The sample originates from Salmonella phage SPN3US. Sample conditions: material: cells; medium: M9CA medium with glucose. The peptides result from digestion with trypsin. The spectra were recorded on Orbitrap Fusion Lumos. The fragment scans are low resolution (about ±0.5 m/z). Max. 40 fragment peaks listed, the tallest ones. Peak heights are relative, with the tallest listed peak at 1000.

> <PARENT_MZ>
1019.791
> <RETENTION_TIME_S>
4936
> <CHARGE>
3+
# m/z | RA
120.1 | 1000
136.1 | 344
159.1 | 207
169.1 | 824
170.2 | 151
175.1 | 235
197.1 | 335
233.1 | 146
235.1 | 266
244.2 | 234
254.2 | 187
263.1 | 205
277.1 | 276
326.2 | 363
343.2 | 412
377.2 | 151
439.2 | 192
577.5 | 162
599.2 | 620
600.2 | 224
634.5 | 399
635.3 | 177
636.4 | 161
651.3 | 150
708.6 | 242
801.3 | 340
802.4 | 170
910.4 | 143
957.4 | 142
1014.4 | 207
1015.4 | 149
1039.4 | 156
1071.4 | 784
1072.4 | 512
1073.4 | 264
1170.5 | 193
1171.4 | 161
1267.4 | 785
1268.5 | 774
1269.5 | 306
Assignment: WRPYSGYENFDFEVPVGGGVSDC[+57.0215]YTR
Assignment confidence: very strong
Theoretical neutral mass: 3056.3399 Da
Intensity explained: 70%
Bonds covered: 14 of 25
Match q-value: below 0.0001
Order taken from the database: W1-R2, P3-Y7, F10-D11, F12-V14, G19-V20, S21-D22, Y24-T25
Interpreted peaks: {"immonium F": 120.1, "immonium Y": 136.1, "immonium W": 159.1, "y1": 175.1, "b2-NH3": 326.2, "b2": 343.2, "y3": 439.2, "b9^2": 577.5, "y4": 599.2, "y4+i": 600.2, "y12^2": 634.5, "b11^2": 708.6, "y6": 801.3, "y6+i": 802.4, "b7": 910.4, "y8": 957.4, "y9": 1014.4, "y9+i": 1015.4, "b8": 1039.4, "y10": 1071.4, "y10+i": 1072.4, "y11": 1170.5, "y11+i": 1171.4, "y12": 1267.4, "y12+i": 1268.5}